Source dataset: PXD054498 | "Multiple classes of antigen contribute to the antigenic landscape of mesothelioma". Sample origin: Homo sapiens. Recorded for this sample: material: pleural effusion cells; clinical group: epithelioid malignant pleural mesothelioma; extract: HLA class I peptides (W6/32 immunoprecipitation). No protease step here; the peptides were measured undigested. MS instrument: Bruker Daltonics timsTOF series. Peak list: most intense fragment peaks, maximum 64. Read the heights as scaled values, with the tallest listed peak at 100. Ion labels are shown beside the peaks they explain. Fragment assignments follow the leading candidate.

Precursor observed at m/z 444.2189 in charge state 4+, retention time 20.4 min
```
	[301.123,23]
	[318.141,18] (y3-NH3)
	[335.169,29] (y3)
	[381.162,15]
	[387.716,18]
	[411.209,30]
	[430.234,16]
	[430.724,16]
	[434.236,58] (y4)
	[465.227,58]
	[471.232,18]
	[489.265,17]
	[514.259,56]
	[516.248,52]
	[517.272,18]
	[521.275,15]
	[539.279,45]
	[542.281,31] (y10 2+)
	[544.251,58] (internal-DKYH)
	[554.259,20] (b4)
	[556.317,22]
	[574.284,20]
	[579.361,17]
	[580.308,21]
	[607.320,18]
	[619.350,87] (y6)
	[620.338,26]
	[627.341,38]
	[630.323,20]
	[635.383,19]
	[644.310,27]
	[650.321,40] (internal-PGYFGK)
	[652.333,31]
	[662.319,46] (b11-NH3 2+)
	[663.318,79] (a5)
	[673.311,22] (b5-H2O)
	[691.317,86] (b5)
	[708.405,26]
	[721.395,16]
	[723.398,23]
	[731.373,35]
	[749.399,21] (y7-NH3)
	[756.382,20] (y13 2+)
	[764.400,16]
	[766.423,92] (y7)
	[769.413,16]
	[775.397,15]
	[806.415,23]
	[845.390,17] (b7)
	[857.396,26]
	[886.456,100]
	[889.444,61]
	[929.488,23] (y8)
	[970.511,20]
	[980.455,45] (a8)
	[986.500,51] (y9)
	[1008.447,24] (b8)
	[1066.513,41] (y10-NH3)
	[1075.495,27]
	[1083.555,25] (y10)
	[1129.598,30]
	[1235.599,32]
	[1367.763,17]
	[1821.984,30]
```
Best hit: FDKYHPGYFGKVGMK
Conf.: firm
Other contenders: none in contention
Modifications: none | Elemental formula: C85H120N20O20S | Error: -13.7 ppm | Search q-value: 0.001 | Source protein: Large ribosomal subunit protein uL15 (RPL27A, P46776) | Residues: 45-59 | Species: Homo sapiens